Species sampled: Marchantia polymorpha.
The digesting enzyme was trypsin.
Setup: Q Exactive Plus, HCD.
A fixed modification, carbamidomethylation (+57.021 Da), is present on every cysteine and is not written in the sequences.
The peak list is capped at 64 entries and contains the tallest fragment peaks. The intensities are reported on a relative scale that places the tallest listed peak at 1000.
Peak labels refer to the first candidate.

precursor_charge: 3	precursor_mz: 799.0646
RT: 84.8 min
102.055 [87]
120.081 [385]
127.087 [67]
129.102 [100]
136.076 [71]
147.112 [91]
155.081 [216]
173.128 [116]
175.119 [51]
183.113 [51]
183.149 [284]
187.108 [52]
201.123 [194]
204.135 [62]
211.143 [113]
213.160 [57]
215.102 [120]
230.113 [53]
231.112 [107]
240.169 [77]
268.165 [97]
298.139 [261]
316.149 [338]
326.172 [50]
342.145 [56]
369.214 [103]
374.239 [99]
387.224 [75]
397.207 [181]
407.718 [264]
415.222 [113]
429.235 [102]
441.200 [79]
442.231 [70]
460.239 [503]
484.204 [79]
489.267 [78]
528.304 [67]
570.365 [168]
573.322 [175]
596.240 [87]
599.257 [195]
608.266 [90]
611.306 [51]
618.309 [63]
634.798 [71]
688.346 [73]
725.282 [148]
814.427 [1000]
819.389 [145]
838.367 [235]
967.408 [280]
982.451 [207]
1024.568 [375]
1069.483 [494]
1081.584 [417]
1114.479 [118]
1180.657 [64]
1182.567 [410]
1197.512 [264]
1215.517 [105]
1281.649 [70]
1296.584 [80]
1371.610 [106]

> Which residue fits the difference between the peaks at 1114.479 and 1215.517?
The interval measures 101.038 and matches threonine (T), residue mass 101.048.

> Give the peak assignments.
mz,ion
102.055,immonium E
120.081,immonium F
127.087,int GP-CO
129.102,y1-H2O+
147.112,y1+
155.081,int GP
173.128,int TV-CO
183.113,int TV-H2O
183.149,int PI-CO
187.108,y2-NH3+
201.123,int TV
204.135,y2+
211.143,int PI
268.165,int GPI
326.172,int PVE
374.239,y4+
407.718,y8++
441.200,int PVED
484.204,b9++
489.267,y5+
596.240,b6+
599.257,b11-H2O++
608.266,b11++
611.306,int PVEDGL
618.309,y6+
725.282,b7+
814.427,y8+
838.367,b8+
967.408,b9+
1024.568,y10+
1081.584,y11+
1114.479,b10+
1180.657,y12+
1197.512,b11-H2O+
1215.517,b11+
1296.584,b12-H2O+
1371.610,b13+

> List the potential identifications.
SNADHAEIEFTVGPIPVEDGLGK
Confidence in the match: 99%

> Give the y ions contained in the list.
y1, y2, y4, y5, y6, y8, y10, y11 and y12.

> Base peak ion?
m/z 814.427: y8+, the last 8 residues (PVEDGLGK), charge 1+.

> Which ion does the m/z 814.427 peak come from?
Ion y8+ is the peak at m/z 814.427: the last 8 residues (PVEDGLGK), charge 1+.